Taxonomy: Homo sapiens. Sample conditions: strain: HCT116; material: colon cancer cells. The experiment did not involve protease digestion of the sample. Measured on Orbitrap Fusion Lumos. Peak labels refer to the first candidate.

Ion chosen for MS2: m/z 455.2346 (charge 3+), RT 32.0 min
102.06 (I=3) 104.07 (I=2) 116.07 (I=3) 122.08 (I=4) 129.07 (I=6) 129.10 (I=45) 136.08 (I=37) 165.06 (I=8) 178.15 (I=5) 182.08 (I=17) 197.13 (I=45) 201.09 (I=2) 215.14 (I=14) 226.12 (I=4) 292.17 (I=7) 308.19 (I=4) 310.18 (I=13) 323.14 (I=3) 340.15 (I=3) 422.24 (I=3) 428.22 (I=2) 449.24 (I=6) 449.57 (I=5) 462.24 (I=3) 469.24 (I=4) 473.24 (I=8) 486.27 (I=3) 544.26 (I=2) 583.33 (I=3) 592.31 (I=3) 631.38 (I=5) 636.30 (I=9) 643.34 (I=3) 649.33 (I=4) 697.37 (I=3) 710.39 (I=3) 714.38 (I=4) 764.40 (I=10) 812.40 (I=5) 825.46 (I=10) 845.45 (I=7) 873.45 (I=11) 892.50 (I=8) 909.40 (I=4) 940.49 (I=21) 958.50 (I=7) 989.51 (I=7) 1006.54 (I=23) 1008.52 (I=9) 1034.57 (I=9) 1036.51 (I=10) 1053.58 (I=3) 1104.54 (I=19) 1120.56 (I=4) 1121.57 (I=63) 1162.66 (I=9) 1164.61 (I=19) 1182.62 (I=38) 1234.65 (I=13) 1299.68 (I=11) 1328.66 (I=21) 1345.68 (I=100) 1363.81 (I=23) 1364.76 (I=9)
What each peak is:
mz,ion
182.08,y1 +Y
310.18,y2 +K
473.24,y3 +Y
636.30,y4 +Y
764.40,y5 +K
892.50,y6 +K
1006.54,y7 +N
1121.57,y8 +D
1234.65,y9 +I
1182.62,b9
292.17,y2-H2O
989.51,y7-NH3
1104.54,y8-NH3
340.15,b3-H2O
710.39,b6-H2O
873.45,b7-H2O
1036.51,b8-H2O
1164.61,b9-H2O
102.06,a1
215.14,a2
486.27,int(DNKK)
583.33,int(KKYY)
136.08,imm(Y)
Peptide call: EIDNKKYYKY - 99%
Elemental formula: C64H94N14O19
Calculated monoisotopic mass: 1362.6820 Da
Intensity explained: 44%
Cleavages seen: 9 of 9
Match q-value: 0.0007
Source protein: Ribonuclease H2 subunit B (RNASEH2B, Q5TBB1)
Organism: Homo sapiens
Observed mass: 1362.682 Da